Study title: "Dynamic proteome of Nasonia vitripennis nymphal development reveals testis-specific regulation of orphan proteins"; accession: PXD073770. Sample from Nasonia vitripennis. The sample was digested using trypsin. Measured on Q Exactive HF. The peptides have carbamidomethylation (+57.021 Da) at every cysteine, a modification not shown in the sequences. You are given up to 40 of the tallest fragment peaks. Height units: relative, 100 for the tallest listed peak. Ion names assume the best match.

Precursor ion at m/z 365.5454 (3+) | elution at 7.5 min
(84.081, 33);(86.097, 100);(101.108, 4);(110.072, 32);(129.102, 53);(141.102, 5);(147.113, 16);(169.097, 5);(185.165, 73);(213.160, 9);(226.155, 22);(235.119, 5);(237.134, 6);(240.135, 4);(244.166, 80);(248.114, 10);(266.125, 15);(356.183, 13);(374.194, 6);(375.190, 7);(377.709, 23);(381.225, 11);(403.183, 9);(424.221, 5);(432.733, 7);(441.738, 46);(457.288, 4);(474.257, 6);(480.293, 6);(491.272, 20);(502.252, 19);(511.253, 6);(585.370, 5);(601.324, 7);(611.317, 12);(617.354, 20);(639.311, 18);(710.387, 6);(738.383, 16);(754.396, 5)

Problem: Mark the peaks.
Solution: 147.11 is y1 +K | 244.17 is y2 +P | 381.23 is y3 +H | 480.29 is y4 +V | 617.35 is y5 +H | 377.71 is y6++ +H | 441.74 is y8++ +GA | 491.27 is y9++ +V | 213.16 is b2 +LV | 129.10 is y1-H2O | 226.16 is y2-H2O | 185.17 is a2 | 235.12 is int(HP) | 237.13 is int(HV) | 266.13 is int(GAH) | 374.19 is int(HHV) | 403.18 is int(GAHH) | 511.25 is int(HHVH) | 84.08 is imm(K-NH3) | 86.10 is imm(L/I) | 101.11 is imm(K) | 110.07 is imm(H)

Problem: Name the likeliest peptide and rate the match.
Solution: LVGAHHVHPK
Match confidence: very strong, 99%